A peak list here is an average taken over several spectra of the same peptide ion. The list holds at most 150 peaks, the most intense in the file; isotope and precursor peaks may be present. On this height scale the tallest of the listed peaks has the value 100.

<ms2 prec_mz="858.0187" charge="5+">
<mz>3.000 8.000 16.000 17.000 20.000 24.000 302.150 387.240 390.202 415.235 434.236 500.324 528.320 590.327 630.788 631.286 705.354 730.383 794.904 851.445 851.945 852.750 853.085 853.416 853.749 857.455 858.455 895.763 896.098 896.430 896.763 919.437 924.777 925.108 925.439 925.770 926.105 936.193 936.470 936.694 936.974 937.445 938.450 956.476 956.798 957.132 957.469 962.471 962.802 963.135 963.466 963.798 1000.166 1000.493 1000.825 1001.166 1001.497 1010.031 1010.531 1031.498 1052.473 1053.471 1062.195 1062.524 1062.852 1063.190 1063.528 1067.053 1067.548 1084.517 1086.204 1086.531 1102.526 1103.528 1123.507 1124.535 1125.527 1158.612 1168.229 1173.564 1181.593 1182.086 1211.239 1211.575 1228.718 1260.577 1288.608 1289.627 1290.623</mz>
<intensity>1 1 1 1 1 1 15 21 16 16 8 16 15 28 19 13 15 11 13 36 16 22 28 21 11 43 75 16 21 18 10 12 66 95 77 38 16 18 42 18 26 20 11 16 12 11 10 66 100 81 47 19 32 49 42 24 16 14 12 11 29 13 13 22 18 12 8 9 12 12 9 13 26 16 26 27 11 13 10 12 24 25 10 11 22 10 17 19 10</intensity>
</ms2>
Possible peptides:
- FGPLIQEMDAWLLSEGTHLRPYETLGAHADTMDGVTGTR, 90%
Chemical formula: C188H289N51O60S2
Explained intensity: 67%
Cleavages seen: 17 of 38
Species: Escherichia coli
What each peak is:
302.150	b3
387.240	a4
415.235	b4
434.236	y4
500.324	a5
528.320	b5
590.327	y6
630.788	y12^2+
631.286	y12^2+ M+1
705.354	y7
852.750	y24^3+
853.085	y24^3+ M+1
853.416	y24^3+ M+2
853.749	y24^3+ M+3
895.763	y25^3+
896.098	y25^3+ M+1
896.430	y25^3+ M+2
896.763	y25^3+ M+3
919.437	y9-18
924.777	y26^3+
925.108	y26^3+ M+1
925.439	y26^3+ M+2
925.770	y26^3+ M+3
937.445	y9
938.450	y9 M+1
962.471	y27^3+
962.802	y27^3+ M+1
963.135	y27^3+ M+2
963.466	y27^3+ M+3
1000.166	y28^3+
1000.493	y28^3+ M+1
1000.825	y28^3+ M+2
1001.166	y28^3+ M+3
1031.498	b9
1052.473	y10
1053.471	y10 M+1
1062.195	y29^3+
1062.524	y29^3+ M+1
1062.852	y29^3+ M+2
1063.190	y29^3+ M+3
1084.517	b10-18
1102.526	b10
1103.528	b10 M+1
1123.507	y11
1260.577	y12
1288.608	b11
1289.627	b11 M+1
1290.623	b11 M+2

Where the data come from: Sample source (organism): Escherichia coli. The fragmentation method was HCD.